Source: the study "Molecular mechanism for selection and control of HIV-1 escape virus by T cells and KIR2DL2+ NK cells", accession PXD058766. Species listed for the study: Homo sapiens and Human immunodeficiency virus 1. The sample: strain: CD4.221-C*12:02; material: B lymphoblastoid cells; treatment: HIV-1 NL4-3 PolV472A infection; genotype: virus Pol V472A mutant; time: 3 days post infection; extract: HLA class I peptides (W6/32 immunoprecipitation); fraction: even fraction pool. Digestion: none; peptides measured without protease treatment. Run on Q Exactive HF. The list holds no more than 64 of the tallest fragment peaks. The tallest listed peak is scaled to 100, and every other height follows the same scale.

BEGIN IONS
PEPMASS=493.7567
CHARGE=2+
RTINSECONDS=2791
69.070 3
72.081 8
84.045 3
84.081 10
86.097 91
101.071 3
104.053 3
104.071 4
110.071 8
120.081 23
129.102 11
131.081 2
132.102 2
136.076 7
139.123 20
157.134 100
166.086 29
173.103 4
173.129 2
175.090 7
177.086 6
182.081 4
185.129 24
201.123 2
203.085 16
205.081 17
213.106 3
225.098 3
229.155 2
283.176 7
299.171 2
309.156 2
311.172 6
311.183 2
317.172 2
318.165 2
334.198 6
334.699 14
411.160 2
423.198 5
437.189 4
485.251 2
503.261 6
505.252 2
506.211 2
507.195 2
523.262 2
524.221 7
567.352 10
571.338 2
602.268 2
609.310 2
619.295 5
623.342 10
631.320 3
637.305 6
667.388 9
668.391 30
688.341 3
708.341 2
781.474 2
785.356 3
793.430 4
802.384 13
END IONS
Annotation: 84.05 imm Q-NH3, 86.10 imm L/I, 101.07 imm Q, 110.07 imm H, 120.08 imm F, 157.13 a2, 166.09 y1, 173.13 int. SL-CO, 185.13 b2, 201.12 int. SL, 225.10 int. HS, 299.17 b3, 437.19 int. NGQH, 485.25 y4-H2O, 503.26 y4, 631.32 y5, 688.34 y6, 708.34 b7, 785.36 y7-NH3, 802.38 y7
Possible peptides:
* AINGQHSLF (99%)
PTMs: none
Elemental formula: C44H67N13O13
Calculated mass: 985.4981 Da
Bond coverage: 6 of 8
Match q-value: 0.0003
Protein: Inter-alpha-trypsin inhibitor heavy chain H4 (ITIH4, Q3T052)
Position in protein: 406-414
Protein's organism: Bos taurus